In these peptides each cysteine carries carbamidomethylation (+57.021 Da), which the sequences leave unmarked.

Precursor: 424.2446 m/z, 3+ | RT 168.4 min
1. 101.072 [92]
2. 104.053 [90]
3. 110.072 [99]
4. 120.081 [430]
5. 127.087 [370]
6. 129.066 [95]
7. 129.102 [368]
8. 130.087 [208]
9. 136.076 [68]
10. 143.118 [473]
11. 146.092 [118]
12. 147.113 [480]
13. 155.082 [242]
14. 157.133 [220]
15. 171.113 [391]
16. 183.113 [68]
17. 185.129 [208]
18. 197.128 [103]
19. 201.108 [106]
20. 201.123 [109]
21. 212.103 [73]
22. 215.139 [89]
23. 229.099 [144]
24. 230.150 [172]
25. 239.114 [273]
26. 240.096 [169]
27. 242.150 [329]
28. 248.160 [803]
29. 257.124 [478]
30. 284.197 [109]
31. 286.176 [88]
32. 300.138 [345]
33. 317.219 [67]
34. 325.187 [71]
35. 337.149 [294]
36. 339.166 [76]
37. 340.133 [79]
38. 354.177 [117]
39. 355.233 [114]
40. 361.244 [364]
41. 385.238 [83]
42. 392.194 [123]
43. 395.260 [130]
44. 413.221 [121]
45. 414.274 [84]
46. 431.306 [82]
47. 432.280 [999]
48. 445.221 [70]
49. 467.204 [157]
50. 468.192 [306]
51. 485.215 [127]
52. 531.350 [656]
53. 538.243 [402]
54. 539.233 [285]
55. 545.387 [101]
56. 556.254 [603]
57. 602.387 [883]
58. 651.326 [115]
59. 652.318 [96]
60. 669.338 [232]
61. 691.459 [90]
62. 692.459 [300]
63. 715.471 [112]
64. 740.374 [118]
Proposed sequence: QQPMALAVALTK 99%
Modified residues: none; Matched intensity: 80%; Backbone bonds with an ion: 10 of 11; Protein: Lysosomal alpha-glucosidase (GAA, P10253); Residues: 838-849; Protein's organism: Homo sapiens
Explained peaks: 147.113: y1, 248.160: y2, 361.244: y3, 432.280: y4, 531.350: y5, 602.387: y6, 715.471: y7, 257.124: b2, 354.177: b3, 485.215: b4, 556.254: b5, 669.338: b6, 740.374: b7, 129.102: y1-18, 130.087: y1-17, 230.150: y2-18, 414.274: y4-18, 239.114: b2-18, 240.096: b2-17, 337.149: b3-17, 467.204: b4-18, 468.192: b4-17, 538.243: b5-18, 539.233: b5-17, 651.326: b6-18, 652.318: b6-17, 101.072: a1, 143.118: int(AV-28), 157.133: int(AL-28), 171.113: int(AV), 185.129: int(AL), 197.128: int(LT-18), 201.108: int(PM-28), 215.139: int(LT), 229.099: int(PM), 242.150: int(AVA), 284.197: int(LAV), 286.176: int(ALT), 300.138: int(PMA), 355.233: int(ALAV), 413.221: int(PMAL), 104.053: imm. M

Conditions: Sample: Homo sapiens. The sample: material: high-grade serous ovarian tumour tissue; clinical group: high-grade serous ovarian cancer. The protein sample was treated with trypsin for digestion. Method used for fragmentation: HCD.